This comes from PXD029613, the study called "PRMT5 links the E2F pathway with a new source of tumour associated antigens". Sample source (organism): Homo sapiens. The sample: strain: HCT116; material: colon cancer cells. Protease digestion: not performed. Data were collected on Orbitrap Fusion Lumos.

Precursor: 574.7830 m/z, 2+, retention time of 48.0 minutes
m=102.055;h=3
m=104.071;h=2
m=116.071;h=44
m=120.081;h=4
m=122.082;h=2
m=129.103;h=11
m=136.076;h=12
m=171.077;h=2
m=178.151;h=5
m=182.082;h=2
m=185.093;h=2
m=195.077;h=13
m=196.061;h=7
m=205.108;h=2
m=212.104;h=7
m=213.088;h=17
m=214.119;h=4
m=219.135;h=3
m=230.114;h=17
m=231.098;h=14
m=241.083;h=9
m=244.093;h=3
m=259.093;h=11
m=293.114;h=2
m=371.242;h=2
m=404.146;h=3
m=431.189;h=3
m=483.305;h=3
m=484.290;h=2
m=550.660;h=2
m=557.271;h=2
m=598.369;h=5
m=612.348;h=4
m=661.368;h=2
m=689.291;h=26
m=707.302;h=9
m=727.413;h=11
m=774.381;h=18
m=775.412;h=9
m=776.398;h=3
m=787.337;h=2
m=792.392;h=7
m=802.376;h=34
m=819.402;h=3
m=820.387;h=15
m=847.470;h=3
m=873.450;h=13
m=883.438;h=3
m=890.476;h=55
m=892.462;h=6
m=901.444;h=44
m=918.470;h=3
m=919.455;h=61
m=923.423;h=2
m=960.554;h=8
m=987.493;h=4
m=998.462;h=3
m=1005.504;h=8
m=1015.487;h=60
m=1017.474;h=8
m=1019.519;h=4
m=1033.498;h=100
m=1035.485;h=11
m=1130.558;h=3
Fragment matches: 116.071 -> y1 +P, 230.114 -> y2 +N, 598.369 -> y5 +RIV, 727.413 -> y6 +E, 890.476 -> y7 +Y, 1019.519 -> y8 +E, 259.093 -> b2 +EE, 707.302 -> b5 +YER, 820.387 -> b6 +I, 919.455 -> b7 +V, 1033.498 -> b8 +N, 212.104 -> y2-18, 213.088 -> y2-17, 873.450 -> y7-17, 241.083 -> b2-18, 404.146 -> b3-18, 689.291 -> b5-18, 802.376 -> b6-18, 901.444 -> b7-18, 1015.487 -> b8-18, 102.055 -> a1, 231.098 -> a2, 792.392 -> a6, 1005.504 -> a8, 214.119 -> internal-VN, 293.114 -> internal-EY, 483.305 -> internal-RIVN, 136.076 -> Imm-Y
Interpretation: EEYERIVNP - 99%
PTMs: none
Theoretical neutral mass: 1147.5510 Da
Mass error: +0.4 ppm
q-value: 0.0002
From protein: STAGA complex 65 subunit gamma (SUPT7L, O94864)
Organism: Homo sapiens